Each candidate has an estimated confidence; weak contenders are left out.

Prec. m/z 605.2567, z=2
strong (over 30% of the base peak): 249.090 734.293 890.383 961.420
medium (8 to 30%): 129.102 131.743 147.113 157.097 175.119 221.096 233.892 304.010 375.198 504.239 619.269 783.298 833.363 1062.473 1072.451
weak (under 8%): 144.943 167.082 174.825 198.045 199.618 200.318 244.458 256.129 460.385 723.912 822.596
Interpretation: M[Oxidation]TAGVDDEAER
Match probability: 0.99
Elemental formula: C46H76N14O22S
Mass error: +0.8 ppm
Share of listed intensity explained: 79%
Bond coverage: 9 of 10
Taxon: Entamoeba histolytica
Assigned peaks:
129.102: int(GV-CO)
157.097: int(GV)
175.119: y1
221.096: a2
249.090: b2
256.129: b3-CH4SO
375.198: y3
504.239: y4
619.269: y5
734.293: y6
833.363: y7
890.383: y8
961.420: y9
1062.473: y10

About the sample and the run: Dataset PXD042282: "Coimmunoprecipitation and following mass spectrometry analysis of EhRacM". Sample organism: Entamoeba histolytica HM-1:IMSS. Recorded for this sample: strain: HM-1:IMSS; material: trophozoites; genotype: HA-EhRacM overexpression; treatment: DSP crosslinking; medium: BIS medium; extract: anti-HA co-immunoprecipitation eluate. The protein sample was treated with trypsin for digestion. The instrument in this experiment was Orbitrap Fusion Lumos.